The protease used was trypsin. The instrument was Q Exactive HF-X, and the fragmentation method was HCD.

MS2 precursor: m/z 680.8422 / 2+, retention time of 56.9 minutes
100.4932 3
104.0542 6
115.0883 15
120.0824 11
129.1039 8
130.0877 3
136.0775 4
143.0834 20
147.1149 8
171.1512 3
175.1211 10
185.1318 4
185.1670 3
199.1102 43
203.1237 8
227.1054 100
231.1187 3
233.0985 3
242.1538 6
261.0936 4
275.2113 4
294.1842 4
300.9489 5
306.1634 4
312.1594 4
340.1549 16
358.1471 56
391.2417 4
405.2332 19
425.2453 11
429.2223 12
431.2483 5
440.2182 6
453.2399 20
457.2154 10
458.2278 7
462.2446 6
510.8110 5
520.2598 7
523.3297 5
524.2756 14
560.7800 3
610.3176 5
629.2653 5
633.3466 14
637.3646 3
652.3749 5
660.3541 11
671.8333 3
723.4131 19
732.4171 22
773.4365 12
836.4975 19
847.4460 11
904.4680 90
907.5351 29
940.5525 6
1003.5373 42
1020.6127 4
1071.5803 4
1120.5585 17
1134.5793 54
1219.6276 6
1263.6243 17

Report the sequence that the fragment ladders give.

The precursor's neutral mass is 1359.670 Da, given m/z 680.8422 and charge 2+.

Here is the y series, read from the C-terminus and starting from water plus a proton (19.018):
y1 175.1211: +156.1033 = R
y2 306.1634: +131.0423 = M
y3 405.2332: +99.0698 = V
y4 520.2598: +115.0266 = D
y5 633.3466: +113.0868 = L/I
y6 732.4171: +99.0705 = V
y7 847.4460: +115.0289 = D
y8 904.4680: +57.0220 = G
y9 1003.5373: +99.0693 = V
y10 1134.5793: +131.0420 = M
y11 1263.6243: +129.0450 = E
Delta mass, final y ion to intact peptide (MH+): 97.05 = P

b ions read from the N-terminal end; the starting point is a proton (1.007):
b2 227.1054: +226.0981 = possibly E + P (order not shown)
b3 358.1471: +131.0417 = M
b4 457.2154: +99.0683 = V
b6 629.2653: +172.0499 = possibly D + G (order not shown)

The peptide that matches is PEMVGDVLDVMR, with a calculated mass of 1359.653 Da. The masses do not tell L from I, so that choice is not read from the ladders.

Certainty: secure, 99%
What each peak is: b(2) (227.1054) | y(8) (904.4680) | b(3) (358.1471) | y(10) (1134.5793) | a(2) (199.1102) | y(9) (1003.5373) | y(6) (732.4171) | y(3) (405.2332) | y(11) (1263.6243) | y(5) (633.3466) | a(4) (429.2223) | y(7) (847.4460) | b(4) (457.2154) | y(1) (175.1211) | MV-CO internal (203.1237) | y(4) (520.2598) | immonium M (104.0542) | b(6) (629.2653) | EM internal (261.0936) | y(2) (306.1634) | MV internal (231.1187) | precursor-H2O++ (671.8333) | EM-CO internal (233.0985)